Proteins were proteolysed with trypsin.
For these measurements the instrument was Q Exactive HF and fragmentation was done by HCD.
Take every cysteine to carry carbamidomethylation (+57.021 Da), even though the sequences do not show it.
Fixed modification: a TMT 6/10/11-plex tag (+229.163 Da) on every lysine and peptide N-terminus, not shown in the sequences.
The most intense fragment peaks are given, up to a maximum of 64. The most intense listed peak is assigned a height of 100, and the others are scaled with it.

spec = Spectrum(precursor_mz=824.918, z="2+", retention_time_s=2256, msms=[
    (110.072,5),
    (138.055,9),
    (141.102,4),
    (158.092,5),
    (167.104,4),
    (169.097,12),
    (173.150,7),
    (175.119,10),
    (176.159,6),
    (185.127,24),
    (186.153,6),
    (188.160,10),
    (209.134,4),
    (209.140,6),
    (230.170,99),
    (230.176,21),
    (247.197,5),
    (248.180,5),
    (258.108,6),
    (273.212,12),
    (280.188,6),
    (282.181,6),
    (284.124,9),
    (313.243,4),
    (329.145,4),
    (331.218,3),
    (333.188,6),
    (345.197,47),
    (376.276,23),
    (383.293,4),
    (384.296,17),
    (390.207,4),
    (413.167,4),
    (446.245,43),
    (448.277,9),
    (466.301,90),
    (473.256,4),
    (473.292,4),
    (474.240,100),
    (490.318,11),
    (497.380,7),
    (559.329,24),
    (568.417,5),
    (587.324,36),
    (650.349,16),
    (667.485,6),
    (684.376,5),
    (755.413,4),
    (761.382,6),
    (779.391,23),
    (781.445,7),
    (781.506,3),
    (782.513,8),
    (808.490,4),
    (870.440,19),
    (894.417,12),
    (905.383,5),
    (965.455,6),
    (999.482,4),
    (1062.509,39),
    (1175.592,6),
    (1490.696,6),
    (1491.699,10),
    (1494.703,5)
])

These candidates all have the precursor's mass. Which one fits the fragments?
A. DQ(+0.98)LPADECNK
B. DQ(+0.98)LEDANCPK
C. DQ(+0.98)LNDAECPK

Option A. b and y ions matched: 15 for A, 6 for B and 6 for C.

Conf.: 99%
Annotation:
int. PA-CO 141.102
int. PA 169.097
cleaved tag 230.170
int. LPA 282.181
int. PAD 284.124
b1 345.197
y1 376.276
int. PADE 413.167
a2 446.245
y2-NH3 473.292
b2 474.240
y2 490.318
a3 559.329
b3 587.324
y3 650.349
b4 684.376
b5 755.413
y4-H2O 761.382
y4 779.391
b6 870.440
y5 894.417
y6 965.455
b7 999.482
y7 1062.509
y8 1175.592